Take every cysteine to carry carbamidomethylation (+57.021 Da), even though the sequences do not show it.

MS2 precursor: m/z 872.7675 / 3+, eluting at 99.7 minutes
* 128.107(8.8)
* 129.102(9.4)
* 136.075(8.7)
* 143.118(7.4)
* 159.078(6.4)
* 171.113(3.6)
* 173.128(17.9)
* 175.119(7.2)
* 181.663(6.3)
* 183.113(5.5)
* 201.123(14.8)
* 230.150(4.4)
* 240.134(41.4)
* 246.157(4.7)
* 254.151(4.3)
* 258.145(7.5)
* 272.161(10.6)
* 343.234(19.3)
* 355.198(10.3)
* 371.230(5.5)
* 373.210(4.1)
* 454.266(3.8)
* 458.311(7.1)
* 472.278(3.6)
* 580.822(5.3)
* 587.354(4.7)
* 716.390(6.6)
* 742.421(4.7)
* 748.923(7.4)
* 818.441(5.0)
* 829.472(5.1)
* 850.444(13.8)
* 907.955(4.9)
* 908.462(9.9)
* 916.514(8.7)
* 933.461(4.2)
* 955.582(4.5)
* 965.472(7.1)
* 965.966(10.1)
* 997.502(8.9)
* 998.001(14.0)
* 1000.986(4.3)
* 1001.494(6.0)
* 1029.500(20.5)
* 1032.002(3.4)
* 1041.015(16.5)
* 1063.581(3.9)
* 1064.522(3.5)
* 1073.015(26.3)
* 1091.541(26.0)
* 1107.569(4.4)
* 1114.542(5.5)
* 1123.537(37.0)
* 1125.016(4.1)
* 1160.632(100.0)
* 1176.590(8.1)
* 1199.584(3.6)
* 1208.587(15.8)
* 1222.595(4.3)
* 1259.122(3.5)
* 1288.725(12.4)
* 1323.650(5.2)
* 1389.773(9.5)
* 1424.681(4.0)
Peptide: VTGLTSGADDYM(+15.99)TKPFSLEELVAR (confident, 99%)
Theoretical neutral mass: 2615.2789 Da | Source protein: Transcriptional regulatory protein TrcR (trcR, L7N689) | Organism: Mycobacterium tuberculosis | Precursor neutral mass: 2615.281 Da
Peaks accounted for:
1160.632 y10
240.134 b3-18
1123.537 y20(2+)
1073.015 y19(2+)
1091.541 y20-64(2+)
1029.500 y18(2+)
343.234 a4
173.128 a2
1041.015 y19-64(2+)
1208.587 y22(2+)
201.123 b2
998.001 y18-64(2+) M+1
850.444 y14(2+)
1288.725 y11
272.161 int TGL
965.966 y16(2+) M+1
908.462 y15(2+) M+1
1389.773 y12
997.502 y18-64(2+)
136.075 imm. Y
916.514 y8
1176.590 y22-64(2+)
258.145 b3
143.118 int GL-28
175.119 y1
965.472 y16(2+)
458.311 y4
716.390 y6
159.078 int TG
1001.494 y17(2+) M+1
371.230 b4
1114.542 y20-18(2+)
183.113 b2-18
580.822 y10(2+)
829.472 y7
818.441 y14-64(2+)
907.955 y15(2+)
246.157 y2
587.354 y5
230.150 a3
254.151 int TGL-18
1000.986 y17(2+)
373.210 int TGLT
1063.581 y9
454.266 b5-18
472.278 b5
171.113 int GL
1199.584 y22-18(2+)
1259.122 y23(2+)

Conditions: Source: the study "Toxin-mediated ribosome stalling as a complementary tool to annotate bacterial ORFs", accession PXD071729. Source species: Mycobacterium tuberculosis H37Rv. Enzyme used for proteolysis: trypsin. Note that the instrument was Orbitrap Eclipse.